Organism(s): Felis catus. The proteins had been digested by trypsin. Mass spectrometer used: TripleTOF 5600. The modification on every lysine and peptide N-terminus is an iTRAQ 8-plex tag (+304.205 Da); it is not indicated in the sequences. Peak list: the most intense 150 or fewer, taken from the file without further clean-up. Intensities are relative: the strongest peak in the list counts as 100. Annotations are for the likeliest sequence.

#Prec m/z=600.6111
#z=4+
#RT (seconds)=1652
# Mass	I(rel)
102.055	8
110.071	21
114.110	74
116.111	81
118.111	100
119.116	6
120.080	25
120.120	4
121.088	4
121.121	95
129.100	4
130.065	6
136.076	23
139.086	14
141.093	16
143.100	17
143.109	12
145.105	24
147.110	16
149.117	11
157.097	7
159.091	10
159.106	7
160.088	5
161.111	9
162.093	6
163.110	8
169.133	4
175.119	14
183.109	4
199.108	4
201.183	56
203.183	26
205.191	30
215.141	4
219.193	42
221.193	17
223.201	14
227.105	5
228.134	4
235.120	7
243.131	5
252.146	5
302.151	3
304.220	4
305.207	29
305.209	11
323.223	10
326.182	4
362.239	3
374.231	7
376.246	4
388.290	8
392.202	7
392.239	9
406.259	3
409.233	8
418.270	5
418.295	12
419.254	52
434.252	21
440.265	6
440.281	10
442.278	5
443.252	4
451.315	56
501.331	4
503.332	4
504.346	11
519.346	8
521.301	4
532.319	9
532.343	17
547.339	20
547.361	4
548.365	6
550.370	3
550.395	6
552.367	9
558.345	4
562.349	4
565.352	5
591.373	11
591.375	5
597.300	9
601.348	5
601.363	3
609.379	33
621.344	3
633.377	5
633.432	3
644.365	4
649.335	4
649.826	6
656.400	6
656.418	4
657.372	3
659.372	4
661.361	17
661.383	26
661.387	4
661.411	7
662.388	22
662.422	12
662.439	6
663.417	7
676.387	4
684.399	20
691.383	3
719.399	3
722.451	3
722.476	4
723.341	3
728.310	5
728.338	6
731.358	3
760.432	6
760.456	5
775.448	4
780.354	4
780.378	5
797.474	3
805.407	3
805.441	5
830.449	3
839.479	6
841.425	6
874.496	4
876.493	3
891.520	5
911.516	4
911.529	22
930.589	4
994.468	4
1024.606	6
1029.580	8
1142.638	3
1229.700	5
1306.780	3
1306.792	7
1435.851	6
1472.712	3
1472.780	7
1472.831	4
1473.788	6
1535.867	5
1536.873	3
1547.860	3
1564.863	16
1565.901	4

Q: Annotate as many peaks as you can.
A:
reporter 118.111
reporter 121.121
reporter 116.111
reporter 114.110
y1 451.315
b1 419.254
y3 609.379
b3 661.383
b3 iso1 662.388
y9+++ 547.339
b2 532.343
b8 1564.863
a2 504.346
y2 552.367
immonium E 102.055
b6 1306.792
reporter 119.116
b9++ 839.479
b7 1435.851
b4 760.456
internal NKEE 805.441
a3 633.377
y3-H2O 591.375
reporter 120.120
y4 722.476
b3-NH3 644.365
b5 874.496
b8-NH3 1547.860

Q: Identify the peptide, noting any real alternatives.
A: NLEVNKEELLGTK
Estimated confidence: almost certain, 99%

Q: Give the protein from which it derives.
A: Small ribosomal subunit protein mS35 mitochondrial conserved domain-containing protein (MRPS35, A0ABI7XJM2), residues 277 to 289.

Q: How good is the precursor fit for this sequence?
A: The computed m/z is 600.6123; the error is therefore -1.9 ppm.

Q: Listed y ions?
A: y1, y2, y3, y4 and y9.